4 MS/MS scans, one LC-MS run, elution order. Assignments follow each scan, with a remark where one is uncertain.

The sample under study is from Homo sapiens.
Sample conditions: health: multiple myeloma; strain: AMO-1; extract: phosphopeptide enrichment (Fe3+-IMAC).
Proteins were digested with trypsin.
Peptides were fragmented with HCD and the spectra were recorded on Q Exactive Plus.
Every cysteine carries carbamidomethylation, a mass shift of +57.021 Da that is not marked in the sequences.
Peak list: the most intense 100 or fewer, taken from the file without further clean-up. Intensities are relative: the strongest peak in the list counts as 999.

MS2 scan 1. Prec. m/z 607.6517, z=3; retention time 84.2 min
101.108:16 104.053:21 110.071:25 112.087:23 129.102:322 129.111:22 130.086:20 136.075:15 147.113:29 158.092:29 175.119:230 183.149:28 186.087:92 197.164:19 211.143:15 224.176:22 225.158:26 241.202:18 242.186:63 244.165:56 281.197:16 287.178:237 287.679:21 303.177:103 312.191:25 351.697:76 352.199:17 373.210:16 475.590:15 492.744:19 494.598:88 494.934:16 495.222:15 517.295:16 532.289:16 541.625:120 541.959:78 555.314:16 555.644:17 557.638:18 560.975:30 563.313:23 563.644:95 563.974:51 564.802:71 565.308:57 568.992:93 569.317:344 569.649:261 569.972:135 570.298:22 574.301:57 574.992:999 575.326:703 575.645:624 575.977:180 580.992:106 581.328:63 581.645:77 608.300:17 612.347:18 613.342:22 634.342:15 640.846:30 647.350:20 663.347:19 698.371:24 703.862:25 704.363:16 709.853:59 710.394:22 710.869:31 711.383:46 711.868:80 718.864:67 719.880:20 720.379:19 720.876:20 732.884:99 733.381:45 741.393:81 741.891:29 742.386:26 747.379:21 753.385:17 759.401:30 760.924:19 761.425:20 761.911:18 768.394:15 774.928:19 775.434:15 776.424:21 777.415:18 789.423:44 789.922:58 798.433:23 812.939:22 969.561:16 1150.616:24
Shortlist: {"KLS(ph)QRPTVEELRER": "good"}
Matched intensity: 39%
Precursor neutral mass: 1819.933 Da
Identified fragments:
m/z 574.992: p-98^3
m/z 575.326: p-98^3 M+1
m/z 287.178: y4^2
m/z 175.119: y1
m/z 741.393: y12-98^2
m/z 351.697: y5^2
m/z 564.802: y9^2
m/z 242.186: b2
m/z 565.308: y9^2 M+1
m/z 759.401: b12^2
m/z 741.891: y12-98^2 M+1
m/z 158.092: y1-17
m/z 225.158: b2-17
m/z 1150.616: b10-98
m/z 698.371: y11-17^2
m/z 112.087: imm(R-17)
m/z 224.176: b2-18
m/z 287.679: y4^2 M+1
m/z 774.928: b13-98^2
m/z 352.199: y5^2 M+1
m/z 101.108: a1
m/z 775.434: b13-98^2 M+1
m/z 634.342: y10-17^2

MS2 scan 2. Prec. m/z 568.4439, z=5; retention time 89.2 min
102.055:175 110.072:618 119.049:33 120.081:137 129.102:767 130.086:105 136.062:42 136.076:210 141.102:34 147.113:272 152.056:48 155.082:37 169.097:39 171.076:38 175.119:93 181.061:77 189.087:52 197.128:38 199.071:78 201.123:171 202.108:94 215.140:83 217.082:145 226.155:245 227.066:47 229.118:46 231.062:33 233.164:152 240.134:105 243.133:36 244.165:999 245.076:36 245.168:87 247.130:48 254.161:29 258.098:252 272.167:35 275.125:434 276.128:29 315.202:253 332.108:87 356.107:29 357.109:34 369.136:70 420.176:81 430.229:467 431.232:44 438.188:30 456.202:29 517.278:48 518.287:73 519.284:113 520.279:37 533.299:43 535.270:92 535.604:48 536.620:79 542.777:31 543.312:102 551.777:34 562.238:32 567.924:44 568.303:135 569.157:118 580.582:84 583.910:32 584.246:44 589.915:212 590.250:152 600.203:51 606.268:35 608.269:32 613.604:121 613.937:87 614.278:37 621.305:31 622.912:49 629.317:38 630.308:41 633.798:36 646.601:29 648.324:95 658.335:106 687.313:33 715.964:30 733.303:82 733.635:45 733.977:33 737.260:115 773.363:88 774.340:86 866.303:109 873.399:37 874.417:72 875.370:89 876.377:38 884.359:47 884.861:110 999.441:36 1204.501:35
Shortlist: {"HHYDS(ph)DEKSETRENGVTDDLDAPK": "good", "HHYDSDEKS(ph)ETRENGVTDDLDAPK": "speculative"}
Matched intensity: 60%
Precursor neutral mass: 2837.183 Da
Identified fragments (top candidate):
m/z 244.165: y2
m/z 129.102: y1-18
m/z 110.072: imm(H)
m/z 430.229: y4
m/z 275.125: b2
m/z 147.113: y1
m/z 315.202: y3
m/z 226.155: y2-18
m/z 136.076: imm(Y)
m/z 102.055: imm(E)
m/z 201.123: int. VT
m/z 217.082: int. SE
m/z 737.260: b6-98
m/z 866.303: b7-98
m/z 658.335: y6
m/z 130.086: y1-17
m/z 543.312: y5
m/z 773.363: y7
m/z 245.168: y2 M+1
m/z 332.108: int. TDD
m/z 420.176: b3-18
m/z 199.071: int. SE-18
m/z 874.417: y8
m/z 369.136: b6-98^2
m/z 189.087: int. SE-28
m/z 247.130: a2
m/z 227.066: int. DE-18
m/z 229.118: int. DL
m/z 431.232: y4 M+1
m/z 169.097: int. AP
m/z 245.076: int. DE
m/z 141.102: int. AP-28
m/z 231.062: int. DD
m/z 438.188: b3
m/z 276.128: b2 M+1

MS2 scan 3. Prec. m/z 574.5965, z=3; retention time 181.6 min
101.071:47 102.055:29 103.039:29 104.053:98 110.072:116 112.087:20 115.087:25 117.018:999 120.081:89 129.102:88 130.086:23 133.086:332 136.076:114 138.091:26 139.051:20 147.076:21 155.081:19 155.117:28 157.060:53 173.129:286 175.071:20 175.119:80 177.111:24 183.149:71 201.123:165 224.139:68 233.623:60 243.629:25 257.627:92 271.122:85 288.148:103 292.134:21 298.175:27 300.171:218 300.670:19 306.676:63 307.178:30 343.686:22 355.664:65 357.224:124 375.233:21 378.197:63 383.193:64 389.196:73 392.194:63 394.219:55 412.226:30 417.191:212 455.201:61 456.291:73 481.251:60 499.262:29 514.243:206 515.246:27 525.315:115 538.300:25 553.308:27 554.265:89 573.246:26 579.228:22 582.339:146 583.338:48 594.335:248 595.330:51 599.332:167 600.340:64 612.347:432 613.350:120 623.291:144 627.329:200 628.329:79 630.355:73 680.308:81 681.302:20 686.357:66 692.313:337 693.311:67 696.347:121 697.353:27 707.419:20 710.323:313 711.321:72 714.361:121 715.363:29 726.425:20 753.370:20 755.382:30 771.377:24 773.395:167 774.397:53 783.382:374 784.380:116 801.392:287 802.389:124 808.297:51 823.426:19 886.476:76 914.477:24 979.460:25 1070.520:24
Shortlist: {"MREPLSSISS(ph)VRS(ph)I": "good", "MREPLSSIS(ph)SVRS(ph)I": "speculative"}
Matched intensity: 44%
Precursor neutral mass: 1720.768 Da
Identified fragments (top candidate):
m/z 783.382: b7-18
m/z 710.323: y6-98
m/z 801.392: b7
m/z 417.191: b3
m/z 514.243: b4
m/z 627.329: b5
m/z 599.332: a5
m/z 773.395: a7
m/z 201.123: y2-98
m/z 623.291: y5-98
m/z 802.389: b7 M+1
m/z 357.224: y3-98
m/z 696.347: b6-18
m/z 714.361: b6
m/z 784.380: b7-18 M+1
m/z 288.148: b2
m/z 104.053: imm(M)
m/z 257.627: b4^2
m/z 554.265: y4
m/z 271.122: b2-17
m/z 628.329: b5 M+1
m/z 886.476: a8
m/z 389.196: a3
m/z 456.291: y4-98
m/z 711.321: y6-98 M+1
m/z 355.664: y6-98^2
m/z 600.340: a5 M+1
m/z 392.194: b7-18^2
m/z 455.201: y3
m/z 774.397: a7 M+1
m/z 808.297: y6
m/z 715.363: b6 M+1
m/z 102.055: imm(E)
m/z 697.353: b6-18 M+1
m/z 515.246: b4 M+1
m/z 298.175: int. PLS
m/z 914.477: b8
m/z 1070.520: b10-98
m/z 112.087: imm(R-17)

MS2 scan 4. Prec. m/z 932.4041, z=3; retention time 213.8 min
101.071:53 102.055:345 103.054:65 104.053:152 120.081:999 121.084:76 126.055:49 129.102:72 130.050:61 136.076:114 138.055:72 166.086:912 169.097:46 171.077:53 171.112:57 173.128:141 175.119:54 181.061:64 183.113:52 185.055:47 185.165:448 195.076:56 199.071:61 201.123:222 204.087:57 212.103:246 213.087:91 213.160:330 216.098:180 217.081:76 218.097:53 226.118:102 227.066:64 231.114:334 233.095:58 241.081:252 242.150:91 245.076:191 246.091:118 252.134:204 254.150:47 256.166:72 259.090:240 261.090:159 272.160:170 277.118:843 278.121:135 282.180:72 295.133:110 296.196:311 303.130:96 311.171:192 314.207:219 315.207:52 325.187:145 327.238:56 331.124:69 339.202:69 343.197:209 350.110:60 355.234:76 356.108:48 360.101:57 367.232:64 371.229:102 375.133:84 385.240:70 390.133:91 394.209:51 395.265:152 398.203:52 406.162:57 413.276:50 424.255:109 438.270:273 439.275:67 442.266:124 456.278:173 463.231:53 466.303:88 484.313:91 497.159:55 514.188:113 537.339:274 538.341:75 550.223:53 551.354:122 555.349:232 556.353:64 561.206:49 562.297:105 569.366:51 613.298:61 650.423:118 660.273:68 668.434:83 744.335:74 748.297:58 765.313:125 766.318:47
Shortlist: {"IVTVAAISQDSNPAT(ph)PNVS(ph)TNMEEF": "speculative", "IVTVAAISQDS(ph)NPAT(ph)PNVSTNMEEF": "speculative", "IVTVAAISQDSNPAT(ph)PNVST(ph)NMEEF": "speculative", "IVTVAAISQDS(ph)NPATPNVS(ph)TNMEEF": "speculative"}
Precursor neutral mass: 2794.190 Da
Identified fragments (top candidate):
m/z 120.081: imm(F)
m/z 166.086: y1
m/z 277.118: y2-18
m/z 185.165: a2
m/z 102.055: imm(E)
m/z 213.160: b2
m/z 296.196: b3-18
m/z 537.339: b6-18
m/z 241.081: int. EE-18
m/z 212.103: int. NP
m/z 259.090: int. EE
m/z 555.349: b6
m/z 201.123: int. VT
m/z 314.207: b3
m/z 343.197: int. TVAA
m/z 311.171: int. PNV
m/z 216.098: int. SQ
m/z 272.160: int. TVA
m/z 261.090: int. ME
m/z 395.265: b4-18
m/z 104.053: imm(M)
m/z 173.128: int. VT-28
m/z 278.121: y2-18 M+1
m/z 650.423: b7-18
m/z 246.091: int. NM
m/z 371.229: int. VTVA
m/z 390.133: int. MEE
m/z 484.313: b5
m/z 242.150: int. VAA
m/z 466.303: b5-18
m/z 375.133: int. NME
m/z 668.434: b7
m/z 355.234: int. VAAI
m/z 121.084: imm(F) M+1
m/z 538.341: b6-18 M+1
m/z 256.166: int. AAI
m/z 331.124: int. SQD
m/z 660.273: int. PAT(ph)PNV
m/z 556.353: b6 M+1
m/z 350.110: int. PAT(ph)
m/z 233.095: int. ME-28
m/z 171.112: int. VA
m/z 406.162: y3-18
m/z 101.071: imm(Q)
m/z 218.097: int. NM-28
m/z 315.207: b3 M+1
m/z 183.113: int. VT-18
m/z 413.276: b4
m/z 561.206: int. PAT(ph)PN
m/z 254.150: int. TVA-18
m/z 169.097: int. PA